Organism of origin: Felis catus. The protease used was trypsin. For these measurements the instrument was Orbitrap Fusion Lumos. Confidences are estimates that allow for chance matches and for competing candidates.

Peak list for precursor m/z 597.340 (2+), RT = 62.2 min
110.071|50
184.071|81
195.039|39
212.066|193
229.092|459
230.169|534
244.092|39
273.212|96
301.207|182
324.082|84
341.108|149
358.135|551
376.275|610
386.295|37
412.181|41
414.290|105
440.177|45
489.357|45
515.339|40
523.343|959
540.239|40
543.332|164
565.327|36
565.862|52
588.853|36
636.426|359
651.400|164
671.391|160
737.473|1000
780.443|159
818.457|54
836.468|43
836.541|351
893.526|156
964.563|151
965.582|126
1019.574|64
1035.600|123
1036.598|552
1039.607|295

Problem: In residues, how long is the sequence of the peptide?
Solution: The peptide is 8 residues long.

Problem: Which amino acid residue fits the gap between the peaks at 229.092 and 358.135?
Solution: That is a gap of 129.043, so it matches glutamate (E) (residue mass 129.043).

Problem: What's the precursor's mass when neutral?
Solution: With 1.00728 as the proton mass, (m/z − 1.00728) × 2 = 1192.665 Da.

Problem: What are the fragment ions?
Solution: [(376.275, "y1"), (523.343, "y2"), (636.426, "y3"), (737.473, "y4"), (836.541, "y5"), (965.582, "y6"), (229.092, "b2"), (358.135, "b3"), (212.066, "b2-17"), (341.108, "b3-17"), (440.177, "b4-17"), (540.239, "b5-18"), (244.092, "int(NE)"), (230.169, "whole tag")]

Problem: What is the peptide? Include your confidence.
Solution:
* NNEVTLFK[TMT6plex] [99%]

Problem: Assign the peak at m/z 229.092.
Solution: m/z 229.092 is identified as b2, representing the first 2 residues (NN), charge 1+.